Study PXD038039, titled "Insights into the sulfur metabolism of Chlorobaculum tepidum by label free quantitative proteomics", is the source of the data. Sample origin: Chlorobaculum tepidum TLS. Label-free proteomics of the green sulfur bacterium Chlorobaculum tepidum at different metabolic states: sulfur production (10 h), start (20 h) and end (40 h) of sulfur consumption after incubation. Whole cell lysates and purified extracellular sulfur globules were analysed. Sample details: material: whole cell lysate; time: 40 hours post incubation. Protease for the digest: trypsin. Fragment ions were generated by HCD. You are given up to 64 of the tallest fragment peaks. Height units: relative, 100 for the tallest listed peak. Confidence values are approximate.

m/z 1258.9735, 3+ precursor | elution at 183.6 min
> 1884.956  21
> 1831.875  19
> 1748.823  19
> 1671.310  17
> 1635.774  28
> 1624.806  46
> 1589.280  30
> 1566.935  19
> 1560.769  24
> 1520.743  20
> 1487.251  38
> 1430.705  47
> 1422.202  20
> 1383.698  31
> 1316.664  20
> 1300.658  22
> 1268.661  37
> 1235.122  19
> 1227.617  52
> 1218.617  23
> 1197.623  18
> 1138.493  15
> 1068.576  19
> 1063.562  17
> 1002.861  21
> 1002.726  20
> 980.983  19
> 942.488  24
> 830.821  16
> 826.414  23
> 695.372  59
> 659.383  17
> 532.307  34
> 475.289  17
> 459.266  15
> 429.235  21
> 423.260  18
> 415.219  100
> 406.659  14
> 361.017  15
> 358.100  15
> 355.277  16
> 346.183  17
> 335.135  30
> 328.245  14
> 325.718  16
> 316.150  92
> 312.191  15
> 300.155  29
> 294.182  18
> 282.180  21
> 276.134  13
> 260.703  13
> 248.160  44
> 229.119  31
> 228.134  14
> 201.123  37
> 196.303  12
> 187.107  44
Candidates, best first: {"VSLDIAGFINNYDNLIESRPTAAPLTYMYGNITK": "90%"}
Formula: C170H264N42O53S
Precursor error: +0.3 ppm
Neutral mass: 3773.899 Da
Order not fixed by the main ion series: V1-S2, L3-D4, I5-L15, I16-E17, S18-A23, P24-Y27, N31-I32, T33-K34
Fragment ions:
> 1884.956  21 unassigned
> 1831.875  19 unassigned
> 1748.823  19 unassigned
> 1671.310  17 unassigned
> 1635.774  28 unassigned
> 1624.806  46 unassigned
> 1589.280  30 unassigned
> 1566.935  19 unassigned
> 1560.769  24 unassigned
> 1520.743  20 unassigned
> 1487.251  38 unassigned
> 1430.705  47 unassigned
> 1422.202  20 unassigned
> 1383.698  31 unassigned
> 1316.664  20 unassigned
> 1300.658  22 y11
> 1268.661  37 unassigned
> 1235.122  19 unassigned
> 1227.617  52 unassigned
> 1218.617  23 unassigned
> 1197.623  18 unassigned
> 1138.493  15 unassigned
> 1068.576  19 unassigned
> 1063.562  17 y19²⁺
> 1002.861  21 unassigned
> 1002.726  20 unassigned
> 980.983  19 unassigned
> 942.488  24 y17²⁺
> 830.821  16 unassigned
> 826.414  23 y7
> 695.372  59 y6
> 659.383  17 unassigned
> 532.307  34 y5
> 475.289  17 y4
> 459.266  15 unassigned
> 429.235  21 internal SLDI
> 423.260  18 unassigned
> 415.219  100 b4
> 406.659  14 unassigned
> 361.017  15 unassigned
> 358.100  15 unassigned
> 355.277  16 unassigned
> 346.183  17 unassigned
> 335.135  30 internal YGN
> 328.245  14 unassigned
> 325.718  16 unassigned
> 316.150  92 internal SLD
> 312.191  15 internal PLT
> 300.155  29 internal DIA
> 294.182  18 internal PLT-H2O
> 282.180  21 b3-H2O
> 276.134  13 internal AGF
> 260.703  13 unassigned
> 248.160  44 y2
> 229.119  31 unassigned
> 228.134  14 unassigned
> 201.123  37 unassigned
> 196.303  12 unassigned
> 187.107  44 b2